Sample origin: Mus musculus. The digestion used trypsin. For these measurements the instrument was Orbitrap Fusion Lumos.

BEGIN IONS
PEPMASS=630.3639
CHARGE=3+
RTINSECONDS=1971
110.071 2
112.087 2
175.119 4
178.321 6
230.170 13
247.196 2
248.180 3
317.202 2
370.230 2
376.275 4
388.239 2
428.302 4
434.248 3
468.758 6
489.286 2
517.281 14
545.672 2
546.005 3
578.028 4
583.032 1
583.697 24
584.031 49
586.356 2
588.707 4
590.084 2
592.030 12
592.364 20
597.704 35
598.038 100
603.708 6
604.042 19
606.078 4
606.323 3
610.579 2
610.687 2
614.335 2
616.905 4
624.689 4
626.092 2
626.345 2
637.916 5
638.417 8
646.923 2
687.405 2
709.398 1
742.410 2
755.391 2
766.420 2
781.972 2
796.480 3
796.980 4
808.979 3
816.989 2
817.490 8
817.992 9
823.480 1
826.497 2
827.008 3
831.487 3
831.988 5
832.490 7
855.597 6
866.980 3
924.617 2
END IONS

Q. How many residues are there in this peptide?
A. 12 residues long.

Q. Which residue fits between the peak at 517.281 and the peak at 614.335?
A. Here the gap is 97.054, a match for proline (P) with its residue mass of 97.053.

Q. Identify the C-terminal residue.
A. R, arginine.

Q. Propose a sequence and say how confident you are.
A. [TMT6plex]-SAEPPRS[Phospho]PLLK[TMT6plex]R (very high)

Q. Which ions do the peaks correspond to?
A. imm(R-NH3) (112.087); y1 (175.119); cleaved tag (230.170); b1 (317.202); b2-H2O (370.230); b2 (388.239); y5++ (428.302); b6++ (434.248); b7-H3PO4++ (468.758); a3 (489.286); b3 (517.281); parent-H3PO4+++ (597.704); b4 (614.335); parent-NH3+++ (624.689); y9-H3PO4++ (637.916); y9-H3PO4++ isotope (638.417); y5 (855.597); y6-H3PO4 (924.617)

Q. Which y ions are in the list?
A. y1 and y5.

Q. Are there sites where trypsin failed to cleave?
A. Missed sites: 2, after R6 and K11.

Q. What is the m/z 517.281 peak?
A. The peak at m/z 517.281 is the ion b3, which here means the first 3 residues (SAE), charge 1+.